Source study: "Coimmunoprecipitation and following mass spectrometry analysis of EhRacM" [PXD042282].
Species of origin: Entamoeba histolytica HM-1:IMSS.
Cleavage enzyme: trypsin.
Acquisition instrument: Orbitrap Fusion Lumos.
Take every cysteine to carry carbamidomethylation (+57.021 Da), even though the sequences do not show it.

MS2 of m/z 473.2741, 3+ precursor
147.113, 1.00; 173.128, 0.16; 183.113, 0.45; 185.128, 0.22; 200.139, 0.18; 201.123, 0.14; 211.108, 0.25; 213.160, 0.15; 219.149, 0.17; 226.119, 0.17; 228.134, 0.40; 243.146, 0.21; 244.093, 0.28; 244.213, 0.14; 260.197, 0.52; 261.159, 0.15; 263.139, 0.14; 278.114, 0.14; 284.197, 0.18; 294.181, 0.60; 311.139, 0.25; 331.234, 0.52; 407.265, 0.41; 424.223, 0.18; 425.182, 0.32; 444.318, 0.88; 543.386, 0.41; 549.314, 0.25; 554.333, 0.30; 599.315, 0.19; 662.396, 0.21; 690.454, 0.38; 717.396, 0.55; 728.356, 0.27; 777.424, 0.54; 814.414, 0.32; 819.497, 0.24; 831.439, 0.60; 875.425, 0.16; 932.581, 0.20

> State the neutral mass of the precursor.
First m/z − 1.00728, then × 3: 1416.800 Da.

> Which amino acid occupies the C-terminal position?
Lysine, i.e. K.

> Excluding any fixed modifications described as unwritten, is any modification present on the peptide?
No, none to report.

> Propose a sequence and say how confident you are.
DQNKLEFVLALK, 0.99

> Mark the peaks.
147.113 -> y1 | 260.197 -> y2 | 331.234 -> y3 | 444.318 -> y4 | 543.386 -> y5 | 690.454 -> y6 | 819.497 -> y7 | 932.581 -> y8 | 244.093 -> b2 | 599.315 -> b5 | 728.356 -> b6 | 875.425 -> b7 | 284.197 -> internal VLA
Apparently also in the isolation window: LNYFLFK (2+, m/z 472.77): 228.134 -> b2 | 294.181 -> y2 | 407.265 -> y3 | 554.333 -> y4 | 717.396 -> y5 | 831.439 -> y6